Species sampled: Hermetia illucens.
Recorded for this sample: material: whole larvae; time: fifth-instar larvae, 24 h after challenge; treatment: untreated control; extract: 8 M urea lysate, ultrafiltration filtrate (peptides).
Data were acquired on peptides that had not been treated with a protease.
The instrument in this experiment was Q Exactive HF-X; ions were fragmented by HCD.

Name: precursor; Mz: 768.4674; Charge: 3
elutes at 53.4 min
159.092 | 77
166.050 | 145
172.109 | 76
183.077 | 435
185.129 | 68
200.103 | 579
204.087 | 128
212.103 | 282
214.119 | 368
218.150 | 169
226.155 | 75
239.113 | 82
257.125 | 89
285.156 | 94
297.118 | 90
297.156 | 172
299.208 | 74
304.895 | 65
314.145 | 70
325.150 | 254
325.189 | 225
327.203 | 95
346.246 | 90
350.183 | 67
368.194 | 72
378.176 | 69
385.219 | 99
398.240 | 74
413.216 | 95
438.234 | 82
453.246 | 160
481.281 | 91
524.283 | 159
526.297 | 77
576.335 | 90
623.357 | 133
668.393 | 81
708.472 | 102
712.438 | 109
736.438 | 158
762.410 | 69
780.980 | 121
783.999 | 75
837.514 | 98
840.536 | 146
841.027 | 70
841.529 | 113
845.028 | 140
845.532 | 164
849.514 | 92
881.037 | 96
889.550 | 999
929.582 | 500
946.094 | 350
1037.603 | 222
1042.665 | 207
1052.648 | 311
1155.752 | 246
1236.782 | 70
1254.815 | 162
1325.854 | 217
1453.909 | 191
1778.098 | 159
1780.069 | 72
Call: AQGGVLPNIQAVLLPKKTEKKA
Probability correct: 0.99
PTMs: none | Formula: C104H183N29O29 | Error: +2.9 ppm | Protein: Histone H2A (HERILL_LOCUS13996, A0A7R8YZI2) | Observed mass: 2302.380 Da | Order taken from the database: A1-Q2, P15-K17, T18-E19, K21-A22
Identified fragments:
889.550: y(16)(2+)
200.103: b(2)
929.582: y(8)
183.077: b(2)-17
214.119: GGV internal
946.094: y(17)(2+)
1052.648: y(20)(2+)
212.103: PN internal
1155.752: y(10)
325.189: LPN internal
1325.854: y(12)
1042.665: y(9)
1453.909: y(13)
218.150: y(2)
1254.815: y(11)
453.246: PNIQ internal
524.283: PNIQA internal
1778.098: y(16)
623.357: b(7)
841.529: y(15)(2+) iso1
712.438: PKKTEK internal
385.219: a(5)
881.037: y(16)-17(2+)
327.203: GGVL internal
413.216: b(5)
576.335: y(5)
297.118: b(4)-17
346.246: y(3)
257.125: b(3)
239.113: b(3)-18
526.297: b(6)
172.109: a(2)
226.155: PK internal
783.999: y(14)(2+)
314.145: b(4)
841.027: y(15)(2+)